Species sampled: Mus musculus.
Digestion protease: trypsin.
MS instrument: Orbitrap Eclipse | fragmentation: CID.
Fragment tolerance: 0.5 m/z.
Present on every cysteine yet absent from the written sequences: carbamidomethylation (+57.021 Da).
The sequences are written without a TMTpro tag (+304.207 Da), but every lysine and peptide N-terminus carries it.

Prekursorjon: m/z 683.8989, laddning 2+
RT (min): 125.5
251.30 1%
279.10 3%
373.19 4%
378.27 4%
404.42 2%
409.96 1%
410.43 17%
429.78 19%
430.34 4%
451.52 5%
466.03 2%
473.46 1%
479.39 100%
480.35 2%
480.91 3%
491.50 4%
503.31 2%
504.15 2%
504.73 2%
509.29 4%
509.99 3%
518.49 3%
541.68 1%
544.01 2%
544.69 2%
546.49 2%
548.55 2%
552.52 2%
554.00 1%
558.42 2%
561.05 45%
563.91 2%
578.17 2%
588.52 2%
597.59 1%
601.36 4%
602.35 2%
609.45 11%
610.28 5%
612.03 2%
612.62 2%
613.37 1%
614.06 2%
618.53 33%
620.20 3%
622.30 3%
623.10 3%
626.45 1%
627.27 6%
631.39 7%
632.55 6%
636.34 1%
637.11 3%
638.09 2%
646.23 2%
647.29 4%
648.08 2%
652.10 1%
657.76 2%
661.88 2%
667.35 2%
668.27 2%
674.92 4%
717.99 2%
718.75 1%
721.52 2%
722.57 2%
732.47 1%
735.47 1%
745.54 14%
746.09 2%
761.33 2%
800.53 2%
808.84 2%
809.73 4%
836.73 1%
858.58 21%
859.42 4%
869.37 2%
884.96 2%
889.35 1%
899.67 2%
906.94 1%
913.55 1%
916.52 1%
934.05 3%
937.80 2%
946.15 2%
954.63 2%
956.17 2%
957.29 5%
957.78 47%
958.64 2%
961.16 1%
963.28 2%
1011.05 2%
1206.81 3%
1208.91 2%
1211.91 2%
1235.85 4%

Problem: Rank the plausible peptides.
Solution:
* GAAGALLVYDI (confidence 99%)

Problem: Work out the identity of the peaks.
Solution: 410.43 y3, 509.29 y4, 622.30 y5, 745.54 b6, 858.58 b7, 957.78 b8, 1235.85 b10, 859.42 b7 M+1, 958.64 b8 M+1

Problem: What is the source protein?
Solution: Ras-related protein Rab-2A (Rab2a, P53994), residues 78 to 88 (other genes whose proteins hold it: 3).

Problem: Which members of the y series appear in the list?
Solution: y3, y4 and y5.